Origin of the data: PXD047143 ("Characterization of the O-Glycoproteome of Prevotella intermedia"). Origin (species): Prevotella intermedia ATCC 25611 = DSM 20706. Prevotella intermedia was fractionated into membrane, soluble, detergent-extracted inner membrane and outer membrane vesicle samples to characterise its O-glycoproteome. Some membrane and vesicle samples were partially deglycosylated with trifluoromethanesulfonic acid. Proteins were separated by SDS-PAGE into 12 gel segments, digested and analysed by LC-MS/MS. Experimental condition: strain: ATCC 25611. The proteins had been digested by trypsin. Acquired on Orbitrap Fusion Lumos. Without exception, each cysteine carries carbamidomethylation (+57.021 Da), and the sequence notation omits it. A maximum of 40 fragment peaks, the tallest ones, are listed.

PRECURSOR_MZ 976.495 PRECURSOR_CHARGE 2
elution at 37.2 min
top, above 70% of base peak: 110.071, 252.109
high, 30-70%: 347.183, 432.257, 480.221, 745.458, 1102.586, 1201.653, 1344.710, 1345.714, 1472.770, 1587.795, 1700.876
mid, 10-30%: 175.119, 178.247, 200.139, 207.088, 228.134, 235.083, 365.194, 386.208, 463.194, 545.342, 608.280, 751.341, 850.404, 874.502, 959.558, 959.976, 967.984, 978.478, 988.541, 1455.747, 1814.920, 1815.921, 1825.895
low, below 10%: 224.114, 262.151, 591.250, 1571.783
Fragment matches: 175.12 is y1 +R, 262.15 is y2 +S, 432.26 is y4 +GL, 545.34 is y5 +I, 745.46 is y7 +SL, 874.50 is y8 +E, 988.54 is y9 +N, 1102.59 is y10 +N, 1201.65 is y11 +V, 1344.71 is y12 +E(me), 1472.77 is y13 +Q, 1587.80 is y14 +D, 1700.88 is y15 +L, 1814.92 is y16 +N, 252.11 is b2 +HN, 365.19 is b3 +L, 480.22 is b4 +D, 608.28 is b5 +Q, 751.34 is b6 +E(me), 850.40 is b7 +V, 1455.75 is y13-NH3, 235.08 is b2-NH3, 347.18 is b3-H2O, 463.19 is b4-NH3, 591.25 is b5-NH3, 224.11 is a2, 967.98 is precursor-NH3²⁺, 200.14 is int NL-CO, 228.13 is int NL, 110.07 is immonium H, 1345.71 is y12 M+1, 1815.92 is y16 M+1
Peptide matches:
1) HNLDQE(me)VNNESLIGLSR: 0.90
Modified residues: methylation on E6
Chemical formula: C81H134N26O30
Monoisotopic mass: 1950.9759 Da
Bonds covered: 14 of 16
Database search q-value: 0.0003
Neutral mass: 1950.975 Da